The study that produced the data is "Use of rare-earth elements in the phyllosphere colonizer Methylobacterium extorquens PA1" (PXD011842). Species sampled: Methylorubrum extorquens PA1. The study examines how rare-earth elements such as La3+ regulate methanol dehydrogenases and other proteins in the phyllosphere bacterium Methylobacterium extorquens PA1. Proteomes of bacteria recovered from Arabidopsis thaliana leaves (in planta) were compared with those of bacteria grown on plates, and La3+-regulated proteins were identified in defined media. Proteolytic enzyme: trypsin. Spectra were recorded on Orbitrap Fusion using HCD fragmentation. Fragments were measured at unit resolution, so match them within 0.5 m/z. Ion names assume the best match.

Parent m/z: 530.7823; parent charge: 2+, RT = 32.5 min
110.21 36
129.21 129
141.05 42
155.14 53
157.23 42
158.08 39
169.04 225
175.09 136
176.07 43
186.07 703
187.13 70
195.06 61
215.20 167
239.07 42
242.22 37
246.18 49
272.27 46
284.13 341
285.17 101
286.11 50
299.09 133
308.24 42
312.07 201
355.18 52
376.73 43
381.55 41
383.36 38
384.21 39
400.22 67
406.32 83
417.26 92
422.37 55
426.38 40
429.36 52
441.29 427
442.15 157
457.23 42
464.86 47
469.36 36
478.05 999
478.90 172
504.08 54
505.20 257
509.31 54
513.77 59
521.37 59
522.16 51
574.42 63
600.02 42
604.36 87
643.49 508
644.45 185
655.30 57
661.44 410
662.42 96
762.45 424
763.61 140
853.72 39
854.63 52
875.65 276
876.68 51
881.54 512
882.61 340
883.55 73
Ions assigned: y1+ +R (175.09), y2+ +A (246.18), y3+ +C(cam) (406.32), y4+ +V (505.20), y5+ +V (604.36), y6+ +G (661.44), y7+ +T (762.45), y8+ +L (875.65), b2+ +GQ (186.07), b3+ +L (299.09), b4+ +T (400.22), b5+ +G (457.23), b7+ +VV (655.30), b2-NH3+ (169.04), y6+ iso1 (662.42), y7+ iso1 (763.61), y8+ iso1 (876.68)
Potential peptides:
- GQLTGVVC(cam)AR - 0.99
PTMs: carbamidomethylation on C8 | Calculated mass: 1059.5495 Da | Share of listed intensity explained: 35% | Bonds covered: 8 of 9 | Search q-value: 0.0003 | Observed mass: 1059.550 Da | Order not shown by the fragments: G1-Q2